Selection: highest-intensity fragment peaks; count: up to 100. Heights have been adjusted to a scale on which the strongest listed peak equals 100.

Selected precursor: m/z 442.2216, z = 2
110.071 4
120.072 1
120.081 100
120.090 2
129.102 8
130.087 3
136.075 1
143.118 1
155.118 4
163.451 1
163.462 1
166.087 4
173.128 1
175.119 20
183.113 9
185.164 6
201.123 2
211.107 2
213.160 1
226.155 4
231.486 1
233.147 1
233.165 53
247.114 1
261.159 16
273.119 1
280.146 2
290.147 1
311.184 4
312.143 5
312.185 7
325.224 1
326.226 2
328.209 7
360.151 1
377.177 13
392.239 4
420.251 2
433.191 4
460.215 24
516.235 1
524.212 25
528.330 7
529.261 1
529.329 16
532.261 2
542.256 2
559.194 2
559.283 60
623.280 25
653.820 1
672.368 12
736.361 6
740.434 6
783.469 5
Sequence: FLVM[+15.9949]SDR
Estimated confidence: firm, 99%
PTMs: oxidation on M4; Formula: C38H62N10O12S; Precursor error: +1.9 ppm; Intensity explained: 75%; Backbone bonds with an ion: 6 of 6; Neutral mass: 882.429 Da
Interpreted peaks: imm F at 120.081, y1 at 175.119, int. LV-CO at 185.164, int. LV at 213.160, a2 at 233.165, b2 at 261.159, y2-NH3 at 273.119, y5-CH4SO(2+) at 280.146, y2 at 290.147, y5(2+) at 312.143, y3-NH3 at 360.151, y3 at 377.177, y4-CH4SO at 460.215, y4 at 524.212, y5-CH4SO at 559.283, y5 at 623.280, y6-CH4SO at 672.368, y6 at 736.361

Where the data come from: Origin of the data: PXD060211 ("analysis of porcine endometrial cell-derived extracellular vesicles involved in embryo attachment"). Sample source (organism): Sus scrofa domesticus. The digestion used trypsin. Source instrument: Q Exactive.